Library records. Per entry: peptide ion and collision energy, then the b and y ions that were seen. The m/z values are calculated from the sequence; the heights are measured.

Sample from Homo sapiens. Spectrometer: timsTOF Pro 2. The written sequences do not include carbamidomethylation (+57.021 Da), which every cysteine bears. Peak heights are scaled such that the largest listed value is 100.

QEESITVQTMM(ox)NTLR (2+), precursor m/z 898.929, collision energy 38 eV
> 387.151,47.29 <b3>
> 587.267,72.95 <b5>
> 781.370,60.79 <y6>
> 882.417,75.68 <y7>
> 915.442,51.37 <b8>
> 1010.476,17.57 <y8>
> 1109.544,100.00 <y9>

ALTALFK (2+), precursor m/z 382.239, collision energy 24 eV
> 286.176,7.24 <b3>
> 294.181,12.56 <y2>
> 357.213,3.22 <b4>
> 407.265,39.28 <y3>
> 478.302,26.90 <y4>
> 579.350,100.00 <y5>
> 692.434,20.29 <y6>

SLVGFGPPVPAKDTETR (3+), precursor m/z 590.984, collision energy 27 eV
> 300.192,20.21 <b3>
> 357.213,10.64 <b4>
> 557.299,26.07 <y10++>
> 561.303,32.45 <b6>
> 605.825,51.61 <y11++>
> 621.284,30.86 <y5>
> 634.336,56.93 <y12++>
> 707.870,34.03 <y13++>
> 736.381,100.00 <y14++>
> 749.379,27.66 <y6>
> 785.915,42.55 <y15++>
> 842.457,29.79 <y16++>
> 854.477,5.32 <b9>
> 917.469,15.43 <y8>
> 1113.590,17.02 <y10>

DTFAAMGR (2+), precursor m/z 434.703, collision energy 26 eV
> 217.082,2.95 <b2>
> 232.140,3.08 <y2>
> 363.181,10.63 <y3>
> 364.150,6.43 <b3>
> 434.218,54.54 <y4>
> 435.187,6.82 <b4>
> 505.255,100.00 <y5>
> 506.225,4.66 <b5>
> 652.324,75.59 <y6>
> 753.371,3.02 <y7>

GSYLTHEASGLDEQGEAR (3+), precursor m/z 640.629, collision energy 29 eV
> 246.156,17.13 <y2>
> 308.124,15.95 <b3>
> 375.199,21.40 <y3>
> 432.220,100.00 <y4>
> 459.220,34.25 <y8++>
> 473.717,17.13 <b9++>
> 487.731,10.12 <y9++>
> 502.228,10.50 <b10++>
> 522.256,12.45 <b5>
> 531.247,59.91 <y10++>
> 558.770,17.50 <b11++>
> 560.279,52.93 <y5>
> 616.283,59.13 <b12++>
> 659.315,19.07 <b6>
> 680.804,37.35 <b13++>
> 689.321,56.40 <y6>
> 699.816,31.13 <y13++>
> 744.834,37.74 <b14++>
> 750.340,3.89 <y14++>
> 773.344,39.70 <b15++>
> 788.357,19.85 <b7>
> 804.348,81.69 <y7>
> 806.882,23.73 <y15++>
> 859.394,45.14 <b8>
> 873.384,28.03 <b17++>
> 888.413,36.96 <y16++>
> 917.432,22.18 <y8>
> 946.427,26.07 <b9>
> 974.454,3.89 <y9>
> 1003.448,36.96 <b10>
> 1061.486,28.78 <y10>
> 1116.532,35.40 <b11>
> 1132.523,13.62 <y11>
> 1231.559,36.18 <b12>
> 1261.566,8.56 <y12>
> 1360.602,9.34 <b13>

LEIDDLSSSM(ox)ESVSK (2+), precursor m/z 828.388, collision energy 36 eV
> 243.134,100.00 <b2>
> 333.213,59.38 <y3>
> 356.218,65.62 <b3>
> 420.245,56.25 <y4>
> 471.245,11.46 <b4>
> 549.288,26.05 <y5>
> 586.272,66.65 <b5>
> 696.323,21.88 <y6>
> 699.356,47.92 <b6>
> 783.355,58.35 <y7>
> 786.388,10.42 <b7>
> 870.387,69.78 <y8>
> 873.420,36.45 <b8>
> 957.419,80.22 <y9>
> 960.452,36.45 <b9>
> 1070.503,45.83 <y10>
> 1185.530,33.33 <y11>
> 1236.530,59.38 <b11>
> 1300.557,88.53 <y12>
> 1413.641,22.91 <y13>
> 1422.630,67.72 <b13>

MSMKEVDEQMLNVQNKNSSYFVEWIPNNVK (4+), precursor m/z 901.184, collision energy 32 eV
> 304.133,33.67 <b5++>
> 549.801,96.04 <y9++>
> 571.320,79.20 <y5>
> 623.335,73.29 <y10++>
> 684.404,98.00 <y6>
> 718.815,23.77 <b12++>
> 748.383,52.49 <y12++>
> 821.353,22.78 <b7>
> 870.483,47.53 <y7>
> 912.968,71.29 <y15++>
> 999.526,27.73 <y8>
> 1097.500,21.78 <b19++>
> 1098.594,23.77 <y9>
> 1179.032,50.49 <b20++>
> 1252.566,100.00 <b21++>
> 1302.101,61.38 <b22++>
> 1322.579,28.71 <b11>
> 1366.622,26.73 <b23++>

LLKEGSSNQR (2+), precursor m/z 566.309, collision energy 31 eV
> 303.178,28.27 <y2>
> 417.220,33.50 <y3>
> 484.313,59.18 <b4>
> 504.252,43.97 <y4>
> 591.284,38.21 <y5>
> 648.306,100.00 <y6>
> 777.349,92.14 <y7>
> 905.444,74.85 <y8>

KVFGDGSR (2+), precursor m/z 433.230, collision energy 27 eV
> 228.171,1.64 <b2>
> 262.151,1.62 <y2>
> 319.172,14.01 <y3>
> 375.239,1.13 <b3>
> 432.261,1.81 <b4>
> 434.199,4.86 <y4>
> 491.221,19.48 <y5>
> 547.287,2.44 <b5>
> 604.309,0.76 <b6>
> 638.289,100.00 <y6>
> 691.341,1.62 <b7>
> 737.358,55.86 <y7>

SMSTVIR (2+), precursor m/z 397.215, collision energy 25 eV
> 288.203,14.79 <y2>
> 387.271,12.51 <y3>
> 488.319,7.84 <y4>
> 506.228,5.96 <b5>
> 575.351,100.00 <y5>
> 706.392,8.44 <y6>

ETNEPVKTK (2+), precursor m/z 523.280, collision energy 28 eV
> 248.160,54.25 <y2>
> 345.140,39.82 <b3>
> 376.255,70.36 <y3>
> 474.183,18.64 <b4>
> 475.324,100.00 <y4>
> 572.377,55.91 <y5>
> 701.419,68.65 <y6>
> 815.462,57.62 <y7>
> 899.447,54.25 <b8>
> 916.510,8.47 <y8>

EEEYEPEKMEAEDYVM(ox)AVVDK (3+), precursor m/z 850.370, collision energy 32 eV
> 259.092,32.89 <b2>
> 361.208,46.04 <y3>
> 388.135,29.61 <b3>
> 389.212,61.87 <y7++>
> 460.277,32.23 <y4>
> 470.744,46.04 <y8++>
> 531.314,30.27 <y5>
> 551.198,78.96 <b4>
> 592.779,49.34 <y10++>
> 628.297,26.32 <y11++>
> 647.761,28.96 <b10++>
> 678.349,80.27 <y6>
> 680.241,65.77 <b5>
> 683.279,53.27 <b11++>
> 692.819,35.52 <y12++>
> 747.801,55.91 <b12++>
> 777.294,32.89 <b6>
> 777.417,47.36 <y7>
> 805.314,34.20 <b13++>
> 822.386,26.32 <y14++>
> 886.846,63.82 <b14++>
> 886.908,14.48 <y15++>
> 906.336,25.00 <b7>
> 935.434,100.00 <y16++>
> 936.380,49.34 <b15++>
> 940.481,17.10 <y8>
> 999.955,71.04 <y17++>
> 1009.898,29.61 <b16++>
> 1034.431,16.44 <b8>
> 1045.416,25.00 <b17++>
> 1055.508,6.58 <y9>
> 1081.487,40.14 <y18++>
> 1094.950,35.52 <b18++>
> 1146.008,45.39 <y19++>
> 1184.550,6.58 <y10>
> 1201.998,13.16 <b20++>
> 1255.588,38.16 <y11>
> 1294.514,32.23 <b10>
> 1384.630,17.10 <y12>